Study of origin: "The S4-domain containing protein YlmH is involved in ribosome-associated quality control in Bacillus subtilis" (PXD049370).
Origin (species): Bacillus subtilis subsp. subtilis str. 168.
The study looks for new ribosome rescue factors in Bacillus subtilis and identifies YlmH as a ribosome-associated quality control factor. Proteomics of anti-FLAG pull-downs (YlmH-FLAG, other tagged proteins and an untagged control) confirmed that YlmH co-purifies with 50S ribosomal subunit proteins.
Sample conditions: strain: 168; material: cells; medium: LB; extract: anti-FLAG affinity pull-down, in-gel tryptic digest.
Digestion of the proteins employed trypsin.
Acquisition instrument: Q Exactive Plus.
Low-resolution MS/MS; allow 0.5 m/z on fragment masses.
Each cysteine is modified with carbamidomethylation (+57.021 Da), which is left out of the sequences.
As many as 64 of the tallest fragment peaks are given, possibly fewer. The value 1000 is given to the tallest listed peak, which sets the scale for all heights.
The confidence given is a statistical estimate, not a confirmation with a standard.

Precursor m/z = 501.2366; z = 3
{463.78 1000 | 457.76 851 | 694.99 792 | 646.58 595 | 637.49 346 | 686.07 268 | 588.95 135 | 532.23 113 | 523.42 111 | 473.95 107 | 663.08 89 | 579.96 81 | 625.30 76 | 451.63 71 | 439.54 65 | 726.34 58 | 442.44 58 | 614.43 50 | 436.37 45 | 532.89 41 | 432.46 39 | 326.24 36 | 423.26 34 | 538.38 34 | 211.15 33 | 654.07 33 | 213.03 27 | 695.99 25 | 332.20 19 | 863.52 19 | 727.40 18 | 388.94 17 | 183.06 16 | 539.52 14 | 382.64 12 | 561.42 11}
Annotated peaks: 211.15 is b2 | 326.24 is b3 | 423.26 is y7-H2O++ | 432.46 is y7++ | 463.78 is y12+++ | 473.95 is b9-H2O++ | 523.42 is y9-H2O++ | 532.23 is y9++ | 538.38 is y4 | 539.52 is y4 M+1 | 579.96 is y10-H2O++ | 588.95 is y10++ | 625.30 is y5 | 637.49 is y11-H2O++ | 646.58 is y11++ | 686.07 is y12-H2O++ | 694.99 is y12++ | 726.34 is y6 | 727.40 is y6 M+1 | 863.52 is y7
Candidate peptides: {"LPDIAEHTSSM(+15.99)ER": "confident, 99%"}
Formula: C61H100N18O24S | Theoretical neutral mass: 1500.6879 Da | Precursor error: +0.1 ppm | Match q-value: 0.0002 | Protein match: Ribonuclease R (rnr, O32231) | Taxon: Bacillus subtilis